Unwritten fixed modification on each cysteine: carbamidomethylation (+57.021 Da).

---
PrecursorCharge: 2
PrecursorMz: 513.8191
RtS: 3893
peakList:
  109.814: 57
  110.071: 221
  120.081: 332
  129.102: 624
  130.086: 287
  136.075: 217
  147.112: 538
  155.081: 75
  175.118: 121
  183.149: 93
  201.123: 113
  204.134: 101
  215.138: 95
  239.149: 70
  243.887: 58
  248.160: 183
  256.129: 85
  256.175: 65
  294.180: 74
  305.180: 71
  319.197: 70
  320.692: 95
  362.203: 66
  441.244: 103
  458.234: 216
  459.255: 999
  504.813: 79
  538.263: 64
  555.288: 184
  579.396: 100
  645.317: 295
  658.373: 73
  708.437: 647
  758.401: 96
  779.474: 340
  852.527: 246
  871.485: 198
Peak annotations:
129.102 y1-H2O
130.086 y1-NH3
147.112 y1
239.149 b2-NH3
248.160 y2
256.175 b2
319.197 y3
504.813 precursor-H2O²⁺
579.396 b5
658.373 y6
708.437 b6
779.474 b7
Proposed peptide: VRLPLEATK (confidence 0.99)
Mods: none; Bonds covered: 6 of 8; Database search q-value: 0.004; Measured neutral mass: 1025.624 Da

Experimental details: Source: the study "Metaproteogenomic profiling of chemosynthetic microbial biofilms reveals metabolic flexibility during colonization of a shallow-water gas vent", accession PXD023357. Proteins were subjected to digestion with trypsin.